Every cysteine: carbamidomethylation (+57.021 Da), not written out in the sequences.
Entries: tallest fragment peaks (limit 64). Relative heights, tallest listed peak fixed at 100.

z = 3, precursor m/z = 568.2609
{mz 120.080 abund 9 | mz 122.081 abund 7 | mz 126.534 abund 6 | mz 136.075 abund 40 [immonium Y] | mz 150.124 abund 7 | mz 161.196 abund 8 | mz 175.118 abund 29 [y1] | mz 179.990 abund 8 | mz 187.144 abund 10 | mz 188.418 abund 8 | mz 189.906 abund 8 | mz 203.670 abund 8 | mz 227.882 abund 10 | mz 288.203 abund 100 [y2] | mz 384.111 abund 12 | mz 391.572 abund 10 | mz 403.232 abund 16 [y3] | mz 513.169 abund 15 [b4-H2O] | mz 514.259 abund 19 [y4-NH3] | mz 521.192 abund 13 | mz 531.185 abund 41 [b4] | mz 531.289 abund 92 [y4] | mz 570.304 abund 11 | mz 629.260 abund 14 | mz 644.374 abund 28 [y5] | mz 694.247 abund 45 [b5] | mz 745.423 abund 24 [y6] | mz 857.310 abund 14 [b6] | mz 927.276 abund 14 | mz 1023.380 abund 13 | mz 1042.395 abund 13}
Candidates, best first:
#1 (+27.99)-DYSHYYTTIQDLR (0.90)
Modifications: formylation on the N-terminus
Chemical formula: C76H107N19O26
Theoretical neutral mass: 1701.7635 Da
Intensity explained: 71%
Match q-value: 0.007

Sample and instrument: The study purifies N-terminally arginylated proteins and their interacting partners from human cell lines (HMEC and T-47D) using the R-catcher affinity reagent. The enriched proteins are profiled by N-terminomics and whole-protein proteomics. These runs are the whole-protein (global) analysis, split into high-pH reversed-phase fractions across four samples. Experimental condition: organism: Homo sapiens; material: cell line lysate, R-catcher-enriched proteins; treatment: R-catcher pull-down (N-terminal arginylation binder); extract: whole-protein tryptic digest, high-pH RPLC fractionated; fraction: high-pH fraction 02. The protease used was trypsin. Spectra were recorded on Q Exactive using HCD fragmentation.